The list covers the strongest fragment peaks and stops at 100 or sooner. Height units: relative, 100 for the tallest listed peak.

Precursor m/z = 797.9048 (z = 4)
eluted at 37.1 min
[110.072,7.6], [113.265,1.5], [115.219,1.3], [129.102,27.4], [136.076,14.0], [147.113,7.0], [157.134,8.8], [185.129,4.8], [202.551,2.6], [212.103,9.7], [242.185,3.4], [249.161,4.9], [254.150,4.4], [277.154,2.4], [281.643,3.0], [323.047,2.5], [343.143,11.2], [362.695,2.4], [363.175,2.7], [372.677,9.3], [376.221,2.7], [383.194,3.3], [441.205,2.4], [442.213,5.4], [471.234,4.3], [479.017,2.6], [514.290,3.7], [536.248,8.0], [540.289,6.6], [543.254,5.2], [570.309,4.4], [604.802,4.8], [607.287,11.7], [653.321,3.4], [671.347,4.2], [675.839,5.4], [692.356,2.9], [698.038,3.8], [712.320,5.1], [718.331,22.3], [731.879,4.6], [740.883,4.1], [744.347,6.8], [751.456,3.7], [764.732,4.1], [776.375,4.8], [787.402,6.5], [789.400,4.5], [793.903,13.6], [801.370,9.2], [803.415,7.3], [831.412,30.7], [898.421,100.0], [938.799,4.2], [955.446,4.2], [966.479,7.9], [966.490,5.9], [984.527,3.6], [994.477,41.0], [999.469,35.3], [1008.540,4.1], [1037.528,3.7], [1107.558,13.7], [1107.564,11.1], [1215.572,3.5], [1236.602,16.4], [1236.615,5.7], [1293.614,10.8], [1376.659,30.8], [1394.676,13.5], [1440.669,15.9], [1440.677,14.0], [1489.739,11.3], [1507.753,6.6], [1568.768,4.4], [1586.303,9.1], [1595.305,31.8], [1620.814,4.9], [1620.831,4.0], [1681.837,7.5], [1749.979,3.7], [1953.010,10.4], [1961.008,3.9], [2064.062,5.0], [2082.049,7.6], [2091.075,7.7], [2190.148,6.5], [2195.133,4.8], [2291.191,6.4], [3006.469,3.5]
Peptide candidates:
1) ALSDH[Carbamidomethyl]HIYLEGTLLKPNMVTPGHAC[Carbamidomethyl]TQK [30%]
2) ALSDHH[Carbamidomethyl]IYLEGTLLKPNMVTPGHAC[Carbamidomethyl]TQK [30%]
3) ALSD[Carbamidomethyl]HHIYLEGTLLKPNMVTPGHAC[Carbamidomethyl]TQK [10%]
4) [Carbamidomethyl]-ALSDHHIYLEGTLLKPNMVTPGHAC[Carbamidomethyl]TQK [5%]
The fragments leave the site open.
Observed mass: 3187.590 Da
Matched peaks, assuming the first: y1 147.11, y3 376.22, y4 536.25, y5 607.29, y6 744.35, y6^2 372.68, y7 801.37, y8 898.42, y9 999.47, y13 1440.67, y14 1568.77, y15 1681.84, y18 1953.01, y19 2082.05, y20 2195.13, b2 185.13, b6 718.33, b7 831.41, b8 994.48, b9 1107.56, b10 1236.60, b11 1293.61, b12 1394.68, b13 1507.75, b14 1620.83, b18 2091.08, b19 2190.15, b20 2291.19, y1-H2O 129.10, y8-NH3^2 441.21, y13-NH3^2 712.32, y14-NH3^2 776.38, b3-H2O 254.15, b12-H2O 1376.66, b13-H2O 1489.74, b18-NH3^2 1037.53, a2 157.13, a7 803.42, a8 966.48, internal PN 212.10, internal LK 242.19, internal IY-CO 249.16, internal IY 277.15, internal PNM 343.14, internal PGHA 363.18, internal PNMV 442.21, immonium H 110.07, immonium Y 136.08

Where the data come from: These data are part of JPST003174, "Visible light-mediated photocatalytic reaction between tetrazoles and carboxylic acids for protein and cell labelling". Recorded for this sample: material: aldolase protein. Digestion: trypsin. Peptides were fragmented with HCD.